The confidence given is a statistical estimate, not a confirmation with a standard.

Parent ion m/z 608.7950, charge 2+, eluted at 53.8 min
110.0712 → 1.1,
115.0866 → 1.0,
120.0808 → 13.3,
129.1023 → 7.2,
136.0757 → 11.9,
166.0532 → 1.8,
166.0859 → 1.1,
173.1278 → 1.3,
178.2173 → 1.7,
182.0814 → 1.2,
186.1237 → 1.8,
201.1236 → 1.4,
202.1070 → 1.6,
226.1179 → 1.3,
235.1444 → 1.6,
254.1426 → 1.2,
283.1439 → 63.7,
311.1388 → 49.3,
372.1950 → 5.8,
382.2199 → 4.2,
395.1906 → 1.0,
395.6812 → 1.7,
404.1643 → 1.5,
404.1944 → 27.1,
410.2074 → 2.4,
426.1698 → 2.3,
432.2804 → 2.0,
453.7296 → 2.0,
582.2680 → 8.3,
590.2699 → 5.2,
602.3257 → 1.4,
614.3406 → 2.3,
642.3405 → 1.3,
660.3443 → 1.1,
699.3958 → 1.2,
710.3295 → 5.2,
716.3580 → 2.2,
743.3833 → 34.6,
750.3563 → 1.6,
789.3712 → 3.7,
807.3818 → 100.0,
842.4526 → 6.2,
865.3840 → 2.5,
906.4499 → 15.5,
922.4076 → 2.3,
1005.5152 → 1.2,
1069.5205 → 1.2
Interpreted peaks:
ion	m/z
y1+	166.0532
y3+	426.1698
y4+	582.2680
y5+	710.3295
y6+	807.3818
y6++	404.1944
y7+	906.4499
y7++	453.7296
y8+	1069.5205
b2+	311.1388
b3+	410.2074
y6-CH4SO+	743.3833
y6-CH4SO++	372.1950
y6-NH3++	395.6812
y7-CH4SO+	842.4526
y8-CH4SO+	1005.5152
a2+	283.1439
PQ internal	226.1179
PQR internal	382.2199
PQRPY internal	642.3405
F immonium	120.0808
Y immonium	136.0757
Assignment: FYVPQRPYM[+15.9949] - near certain
Modifications: oxidation on M9
Calculated monoisotopic mass: 1215.5747 Da
Precursor mass error: +0.6 ppm
Intensity explained: 88%
Cleavages seen: 7 of 8
Protein match: ATP-binding cassette sub-family D member 3 (ABCD3, P28288)
Protein positions: 506-514
Taxon: Homo sapiens
Order taken from the database: P7-Y8

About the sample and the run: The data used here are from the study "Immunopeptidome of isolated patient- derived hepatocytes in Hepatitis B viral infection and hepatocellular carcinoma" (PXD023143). Derived from Homo sapiens. Sample conditions: extract: HLA-I bound peptides (immunoprecipitation). Keep in mind that nobody digested this sample with a protease before measuring it. Setup: Orbitrap Fusion Lumos, HCD.